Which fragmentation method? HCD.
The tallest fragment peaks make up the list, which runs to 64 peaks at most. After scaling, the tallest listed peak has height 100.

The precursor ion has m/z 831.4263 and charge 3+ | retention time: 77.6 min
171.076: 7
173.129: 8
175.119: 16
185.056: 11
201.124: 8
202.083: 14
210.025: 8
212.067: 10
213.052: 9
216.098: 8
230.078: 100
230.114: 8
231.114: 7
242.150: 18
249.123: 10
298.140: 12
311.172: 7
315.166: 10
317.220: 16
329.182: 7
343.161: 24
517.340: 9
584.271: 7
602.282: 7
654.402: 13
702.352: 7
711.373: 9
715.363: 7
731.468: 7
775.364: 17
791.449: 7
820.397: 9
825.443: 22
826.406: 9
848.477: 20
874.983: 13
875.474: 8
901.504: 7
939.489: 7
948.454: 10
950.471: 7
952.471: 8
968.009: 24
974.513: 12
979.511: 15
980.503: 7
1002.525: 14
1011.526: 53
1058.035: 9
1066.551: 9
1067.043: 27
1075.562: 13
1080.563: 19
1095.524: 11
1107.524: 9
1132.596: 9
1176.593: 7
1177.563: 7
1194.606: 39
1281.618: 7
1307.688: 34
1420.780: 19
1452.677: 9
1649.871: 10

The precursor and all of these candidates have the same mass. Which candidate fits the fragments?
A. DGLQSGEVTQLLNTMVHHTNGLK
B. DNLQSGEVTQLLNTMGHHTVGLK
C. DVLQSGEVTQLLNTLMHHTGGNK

(B)
Matching the b and y ions to the spectrum gives 2 for A, 19 for B and 1 for C.

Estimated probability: 99%
Ions assigned: {"230.078": "b2", "1011.526": "y19²⁺", "1194.606": "y11", "1307.688": "y12", "1067.043": "y20-NH3²⁺", "343.161": "b3", "968.009": "y18²⁺", "825.443": "y15²⁺", "848.477": "y8", "1080.563": "y10", "1420.780": "y13", "242.150": "LQ internal", "317.220": "y3", "979.511": "y9", "1002.525": "y19-H2O²⁺", "202.083": "a2", "1075.562": "y20²⁺", "874.983": "y16²⁺", "654.402": "y6", "315.166": "a3", "1649.871": "y15", "212.067": "b2-H2O", "517.340": "y5", "213.052": "b2-NH3", "1066.551": "y20-H2O²⁺", "173.129": "VT-CO internal", "230.114": "TQ internal", "216.098": "QS internal", "201.124": "VT internal", "939.489": "y17²⁺", "329.182": "LQS internal", "791.449": "y7", "1176.593": "y11-H2O", "311.172": "LQS-H2O internal", "1281.618": "b12-NH3", "1177.563": "y11-NH3"}